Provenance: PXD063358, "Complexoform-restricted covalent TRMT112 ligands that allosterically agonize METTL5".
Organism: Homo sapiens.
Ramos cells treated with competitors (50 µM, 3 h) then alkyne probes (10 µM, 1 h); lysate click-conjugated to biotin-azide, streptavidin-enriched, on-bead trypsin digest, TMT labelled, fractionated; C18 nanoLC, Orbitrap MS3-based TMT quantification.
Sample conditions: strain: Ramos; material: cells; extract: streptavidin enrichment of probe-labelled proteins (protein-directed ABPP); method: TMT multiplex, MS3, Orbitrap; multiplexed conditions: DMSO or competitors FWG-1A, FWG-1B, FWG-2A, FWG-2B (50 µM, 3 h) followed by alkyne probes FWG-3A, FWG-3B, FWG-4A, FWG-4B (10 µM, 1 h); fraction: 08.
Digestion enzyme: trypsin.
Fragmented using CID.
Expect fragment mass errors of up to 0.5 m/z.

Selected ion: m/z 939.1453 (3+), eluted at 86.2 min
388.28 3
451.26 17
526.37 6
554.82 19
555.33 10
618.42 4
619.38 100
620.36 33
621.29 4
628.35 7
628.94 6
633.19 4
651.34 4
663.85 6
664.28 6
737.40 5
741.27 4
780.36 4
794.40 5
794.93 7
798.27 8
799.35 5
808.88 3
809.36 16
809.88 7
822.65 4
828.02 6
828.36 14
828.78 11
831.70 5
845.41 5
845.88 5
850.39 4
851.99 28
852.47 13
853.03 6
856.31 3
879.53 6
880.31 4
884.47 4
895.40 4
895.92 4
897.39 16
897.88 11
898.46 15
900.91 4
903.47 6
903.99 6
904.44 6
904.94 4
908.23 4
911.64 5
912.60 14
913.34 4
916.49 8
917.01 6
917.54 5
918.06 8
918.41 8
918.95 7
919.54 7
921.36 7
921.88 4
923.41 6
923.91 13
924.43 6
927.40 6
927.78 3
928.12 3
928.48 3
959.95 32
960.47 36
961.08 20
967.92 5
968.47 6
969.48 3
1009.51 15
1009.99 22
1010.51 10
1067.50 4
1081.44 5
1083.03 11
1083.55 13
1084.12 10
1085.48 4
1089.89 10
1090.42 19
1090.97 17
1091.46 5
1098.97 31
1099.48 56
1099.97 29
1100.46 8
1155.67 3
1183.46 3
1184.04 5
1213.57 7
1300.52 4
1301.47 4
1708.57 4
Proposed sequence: DFAGPYFVSEDNM[Oxidation]AFGK[TMTpro]PAK[TMTpro]
Confidence in the match: 99%
Modified residues: oxidation on M13, a TMTpro tag on K17 and a TMTpro tag on K20
Elemental formula: C117[13C]14H193N25[15N]4O37S
Monoisotopic mass: 2814.4184 Da
Precursor mass error: -1.5 ppm
Cleavages seen: 10 of 19
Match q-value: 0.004
Source protein: Transmembrane protein 222 (TMEM222, Q9H0R3)
Measured neutral mass: 2814.414 Da
Order not shown by the fragments: D1-A3, P5-Y6, D11-F15, G16-K17, P18-A19
Matched peaks: y1+ 451.26, y5++ 554.82, y3+ 619.38, y3+ iso1 620.36, b6+ 651.34, b7-H2O+ 780.36, b7+ 798.27, b7+ iso1 799.35, y16+++ 809.36, y17+++ 828.36, y10++ 852.47, b8+ 897.39, y11++ 916.49, y12++ 960.47, y13++ 1009.99, y14++ 1083.55, b17-H2O++ 1089.89, b17++ 1099.48